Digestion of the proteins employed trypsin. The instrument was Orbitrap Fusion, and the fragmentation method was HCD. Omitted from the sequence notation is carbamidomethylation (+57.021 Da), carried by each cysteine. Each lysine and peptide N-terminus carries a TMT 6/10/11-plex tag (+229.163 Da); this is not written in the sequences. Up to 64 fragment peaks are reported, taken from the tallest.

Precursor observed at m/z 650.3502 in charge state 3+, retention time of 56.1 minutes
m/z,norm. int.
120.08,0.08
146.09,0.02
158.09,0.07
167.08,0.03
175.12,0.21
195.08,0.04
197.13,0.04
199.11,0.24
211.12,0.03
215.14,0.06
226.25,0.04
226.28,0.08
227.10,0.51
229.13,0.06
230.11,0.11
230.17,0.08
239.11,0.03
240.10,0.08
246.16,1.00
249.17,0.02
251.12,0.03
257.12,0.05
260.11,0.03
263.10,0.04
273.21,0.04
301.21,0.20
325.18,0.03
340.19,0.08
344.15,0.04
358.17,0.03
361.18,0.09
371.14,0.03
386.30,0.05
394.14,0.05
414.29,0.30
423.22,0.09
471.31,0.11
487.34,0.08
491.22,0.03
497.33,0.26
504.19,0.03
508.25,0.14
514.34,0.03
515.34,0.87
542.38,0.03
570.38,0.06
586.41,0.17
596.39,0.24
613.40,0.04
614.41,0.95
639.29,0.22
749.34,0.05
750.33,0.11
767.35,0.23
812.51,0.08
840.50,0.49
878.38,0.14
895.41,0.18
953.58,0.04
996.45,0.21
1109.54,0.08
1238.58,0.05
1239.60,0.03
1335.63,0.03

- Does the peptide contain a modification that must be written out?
  No, none to report.

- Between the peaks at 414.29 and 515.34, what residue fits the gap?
  The gap amounts to 101.05; the matching residue is threonine (T) at residue mass 101.05.

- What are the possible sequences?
  1) ALTVPELTQQMFDAR: 0.99

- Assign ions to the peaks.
  y1 175.12, y2 246.16, y3 361.18, y4 508.25, y5 639.29, y6 767.35, y7 895.41, y8 996.45, y9 1109.54, y10 1238.58, y11 1335.63, b1 301.21, b2 414.29, b3 515.34, b4 614.41, b6 840.50, b7 953.58, y1-NH3 158.09, y2-NH3 229.13, y3-NH3 344.15, y4-NH3 491.22, y6-H2O 749.34, y6-NH3 750.33, y7-NH3 878.38, b3-H2O 497.33, b4-H2O 596.39, a1 273.21, a2 386.30, a3 487.34, a4 586.41, a6 812.51, int(VP) 197.13, int(PE-CO) 199.11, int(LT) 215.14, int(PE) 227.10, int(TQ) 230.11, int(QQ) 257.12, int(QM) 260.11, int(FD) 263.10, int(PEL) 340.19, int(TQQ) 358.17, int(MFD) 394.14, Imm-F 120.08, cleaved tag 230.17